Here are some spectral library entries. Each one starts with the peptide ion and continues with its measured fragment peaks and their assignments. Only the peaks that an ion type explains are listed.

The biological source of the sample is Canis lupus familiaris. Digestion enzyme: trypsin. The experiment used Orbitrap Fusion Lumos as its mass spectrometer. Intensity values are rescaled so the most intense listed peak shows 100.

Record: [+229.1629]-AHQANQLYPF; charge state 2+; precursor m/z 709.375
101.071/6 imm Q
110.071/3 imm H
120.081/4 imm F
136.075/13 imm Y
166.086/3 y1
230.170/44 intact tag
243.109/4 int(NQ)
263.139/98 y2
273.211/4 a1
301.207/9 b1
314.147/4 int(QAN)
426.201/5 y3
438.267/43 b2
566.325/61 b3
637.363/41 b4
723.411/5 a5
751.406/63 b5
851.468/26 a6
862.441/14 b6-NH3
879.464/100 b6
964.551/6 a7
992.553/9 b7
Match probability: 0.99

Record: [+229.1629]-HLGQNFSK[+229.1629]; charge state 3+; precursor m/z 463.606
101.071/11 imm Q
110.071/5 imm H
120.081/30 imm F
184.118/10 b1++
230.170/100 intact tag
240.660/9 b2++
269.171/15 b3++
339.234/30 a1
359.249/3 y1-NH3
376.276/82 y1
381.709/10 b5-NH3++
445.296/6 y2-H2O
452.318/9 a2
480.313/43 b2
537.335/62 b3
592.366/3 y3-H2O
610.376/33 y3
637.399/9 a4
665.394/45 b4
707.393/14 y4-NH3
724.420/18 y4
751.444/6 a5
762.410/5 b5-NH3
779.436/36 b5
892.474/4 y6-NH3
Match probability: 0.99